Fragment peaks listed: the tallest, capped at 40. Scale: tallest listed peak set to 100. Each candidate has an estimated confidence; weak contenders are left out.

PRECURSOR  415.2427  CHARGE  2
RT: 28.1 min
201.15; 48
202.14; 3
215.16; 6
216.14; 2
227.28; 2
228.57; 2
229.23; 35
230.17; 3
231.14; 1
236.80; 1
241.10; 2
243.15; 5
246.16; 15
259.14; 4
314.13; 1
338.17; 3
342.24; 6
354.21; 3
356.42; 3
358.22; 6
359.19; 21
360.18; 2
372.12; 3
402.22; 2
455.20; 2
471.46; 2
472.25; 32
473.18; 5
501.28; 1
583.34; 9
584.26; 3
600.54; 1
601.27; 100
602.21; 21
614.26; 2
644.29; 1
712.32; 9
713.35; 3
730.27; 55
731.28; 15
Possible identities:
1) VEELLAR | firm, 99%
Modified residues: none
Theoretical neutral mass: 828.4705 Da
Protein's organism: Bacillus subtilis
Order taken from the database: A6-R7
Assignments:
- 201.15: a_2
- 229.23: b_2
- 246.16: y_2
- 342.24: y_3-NH3
- 358.22: b_3
- 359.19: y_3
- 360.18: y_3 13C
- 472.25: y_4
- 473.18: y_4 13C
- 583.34: y_5-H2O
- 601.27: y_5
- 602.21: y_5 13C
- 712.32: y_6-H2O
- 730.27: y_6
- 731.28: y_6 13C

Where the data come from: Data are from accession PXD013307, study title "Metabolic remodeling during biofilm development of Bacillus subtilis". Organism: Bacillus subtilis subsp. subtilis NCIB 3610 = ATCC 6051 = DSM 10. Sample details: strain: NCIB 3610; material: pellicle biofilm cells; time: 32 h. enzyme=trypsin. These are HCD spectra. Expect fragment mass errors of up to 0.5 m/z.